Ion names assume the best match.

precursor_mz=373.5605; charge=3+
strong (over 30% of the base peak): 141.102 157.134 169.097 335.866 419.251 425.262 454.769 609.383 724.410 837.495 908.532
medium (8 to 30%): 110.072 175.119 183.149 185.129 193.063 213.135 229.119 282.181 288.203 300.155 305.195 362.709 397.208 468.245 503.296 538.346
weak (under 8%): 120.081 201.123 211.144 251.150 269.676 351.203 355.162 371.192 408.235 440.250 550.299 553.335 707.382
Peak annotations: y1 +R 175.119, y2 +L 288.203, y3 +H 425.262, y3++ 213.135, y4 +L 538.346, y4++ 269.676, y5 +A 609.383, y5++ 305.195, y6 +D 724.410, y6++ 362.709, y7 +L 837.495, y7++ 419.251, y8 +A 908.532, y8++ 454.769, y9++ +P 503.296, y9+++ 335.866, b2 +LP 211.144, b3 +A 282.181, y3-NH3 408.235, y6-NH3 707.382, a2 183.149, int PA-CO 141.102, int AL-CO 157.134, int PA 169.097, int AL 185.129, int LD-CO 201.123, int LD 229.119, int LH 251.150, int ALD 300.155, int ALDA 371.192, int PALD 397.208, int PALDA 468.245, immonium H 110.072
Peptide matches:
1) LPALDALHLR | very high
Mods: none; Molecular formula: C51H87N15O13; Calculated monoisotopic mass: 1117.6608 Da; Protein's organism: Homo sapiens; Precursor neutral mass: 1117.660 Da; Order taken from the database: none

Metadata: In terms of species, the sample is from Homo sapiens. Enzyme: trypsin. The data were collected using HCD fragmentation.